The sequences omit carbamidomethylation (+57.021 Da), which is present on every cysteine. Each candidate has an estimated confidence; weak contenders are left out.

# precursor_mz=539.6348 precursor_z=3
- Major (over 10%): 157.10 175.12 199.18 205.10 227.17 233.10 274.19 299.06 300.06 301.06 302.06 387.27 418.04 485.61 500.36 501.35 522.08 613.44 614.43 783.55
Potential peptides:
1. TMLETEEGILLLVR: 0.99
Molecular formula: C71H125N17O23S
Calculated monoisotopic mass: 1615.8855 Da
Error: -1.8 ppm
Intensity explained: 65%
Backbone bonds with an ion: 7 of 13
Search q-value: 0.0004
Source protein: Protein diaphanous homolog 1 (DIAPH1, O60610)
Residues: 233-246
Annotation:
y1	175.12
y2	274.19
y3	387.27
y4	500.36
y5	613.44
y7	783.55
b2	233.10
a2	205.10
int. IL-CO	199.18
int. IL	227.17

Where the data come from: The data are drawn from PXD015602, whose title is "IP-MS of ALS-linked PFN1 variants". Biological source: Homo sapiens. Cleaved with trypsin. Fragmentation was carried out by HCD, with Q Exactive as the instrument.